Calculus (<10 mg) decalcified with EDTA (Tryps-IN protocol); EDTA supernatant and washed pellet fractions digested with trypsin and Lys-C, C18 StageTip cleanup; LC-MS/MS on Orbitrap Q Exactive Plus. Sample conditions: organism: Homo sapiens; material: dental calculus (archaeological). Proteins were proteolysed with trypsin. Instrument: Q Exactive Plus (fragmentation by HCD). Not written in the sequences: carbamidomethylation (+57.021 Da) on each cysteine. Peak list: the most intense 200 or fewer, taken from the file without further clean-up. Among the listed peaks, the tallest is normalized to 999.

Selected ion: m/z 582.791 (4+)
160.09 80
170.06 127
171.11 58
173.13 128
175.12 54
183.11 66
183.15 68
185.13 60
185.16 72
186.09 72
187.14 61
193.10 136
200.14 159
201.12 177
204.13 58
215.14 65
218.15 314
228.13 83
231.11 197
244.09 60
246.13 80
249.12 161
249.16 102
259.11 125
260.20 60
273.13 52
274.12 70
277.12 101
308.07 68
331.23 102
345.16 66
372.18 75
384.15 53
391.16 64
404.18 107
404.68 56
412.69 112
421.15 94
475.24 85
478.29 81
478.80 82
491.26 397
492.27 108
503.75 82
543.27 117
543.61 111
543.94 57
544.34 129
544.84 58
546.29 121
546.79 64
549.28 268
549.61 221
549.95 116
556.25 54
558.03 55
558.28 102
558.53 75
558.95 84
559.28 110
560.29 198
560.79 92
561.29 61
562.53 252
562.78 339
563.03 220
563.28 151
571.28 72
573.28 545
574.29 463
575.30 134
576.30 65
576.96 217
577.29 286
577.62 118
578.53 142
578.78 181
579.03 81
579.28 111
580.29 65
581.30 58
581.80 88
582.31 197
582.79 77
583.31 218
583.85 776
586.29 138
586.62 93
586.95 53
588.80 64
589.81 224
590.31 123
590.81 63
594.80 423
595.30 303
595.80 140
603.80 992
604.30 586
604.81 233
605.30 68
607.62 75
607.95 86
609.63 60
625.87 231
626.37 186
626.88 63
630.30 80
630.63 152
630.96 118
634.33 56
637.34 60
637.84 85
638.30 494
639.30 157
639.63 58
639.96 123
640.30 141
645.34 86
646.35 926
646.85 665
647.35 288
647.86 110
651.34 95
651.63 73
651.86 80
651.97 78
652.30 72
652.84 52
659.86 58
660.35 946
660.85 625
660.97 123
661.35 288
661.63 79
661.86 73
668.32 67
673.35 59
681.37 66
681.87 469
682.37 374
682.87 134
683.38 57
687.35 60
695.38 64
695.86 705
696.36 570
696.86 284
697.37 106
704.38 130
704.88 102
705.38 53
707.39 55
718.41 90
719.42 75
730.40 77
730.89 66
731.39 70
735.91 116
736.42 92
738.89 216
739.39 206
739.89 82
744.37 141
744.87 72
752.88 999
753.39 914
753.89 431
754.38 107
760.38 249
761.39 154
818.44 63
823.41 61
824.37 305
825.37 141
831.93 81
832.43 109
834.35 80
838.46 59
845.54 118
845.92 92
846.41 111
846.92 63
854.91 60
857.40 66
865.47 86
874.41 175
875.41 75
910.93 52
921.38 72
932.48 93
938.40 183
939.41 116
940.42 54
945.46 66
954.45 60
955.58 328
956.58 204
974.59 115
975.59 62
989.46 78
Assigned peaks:
  171.11 internal-LG
  185.13 internal-LA
  186.09 internal-AN
  200.14 y(2)-H2O
  201.12 y(2)-NH3
  218.15 y(2)
  246.13 internal-CL-CO
  274.12 internal-CL
  308.07 internal-M[+15.9949]C
  331.23 y(3)
  345.16 internal-CLA
  404.18 y(6)-NH3++
  404.68 y(6)-NH3++ 13C
  412.69 y(6)++
  421.15 internal-M[+15.9949]CL
  475.24 b(8)++
  491.26 y(4)
  492.27 y(4) 13C
  503.75 b(9)++
  560.29 b(10)++
  560.79 b(10)++ 13C
  561.29 b(10)++ 13C2
  573.28 b(5)
  578.53 precursor-NH3++++
  578.78 precursor-NH3++++ 13C
  579.03 precursor-NH3++++ 13C2
  579.28 precursor-NH3++++ 13C3
  594.80 b(11)-H2O++
  595.30 b(11)-H2O++ 13C
  595.80 b(11)-H2O++ 13C2
  603.80 b(11)++
  604.30 b(11)++ 13C
  604.81 b(11)++ 13C2
  605.30 b(11)++ 13C3
  630.30 b(6)
  638.30 y(5)
  639.30 y(5) 13C
  651.34 b(12)-H2O++
  660.35 b(12)++
  660.85 b(12)++ 13C
  661.35 b(12)++ 13C2
  661.86 b(12)++ 13C3
  687.35 b(13)-NH3++
  695.86 b(13)++
  696.36 b(13)++ 13C
  696.86 b(13)++ 13C2
  697.37 b(13)++ 13C3
  744.37 b(14)-NH3++
  744.87 b(14)-NH3++ 13C
  752.88 b(14)++
  753.39 b(14)++ 13C
  753.89 b(14)++ 13C2
  754.38 b(14)++ 13C3
  760.38 y(6)-CH4SO
  761.39 y(6)-CH4SO 13C
  824.37 y(6)
  825.37 y(6) 13C
  845.92 b(15)++
  910.93 b(16)-NH3++
  945.46 y(8)-CH4SO
  989.46 b(9)-NH3
Candidate peptides:
- RLGMDGYRGISLANWM[+15.9949]CLAK | 99%
Mods: oxidation on M16; Calculated monoisotopic mass: 2327.1337 Da; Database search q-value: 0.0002; Neutral mass: 2327.135 Da; Stretches of unproven order: R1-D5, Y7-R8, A19-K20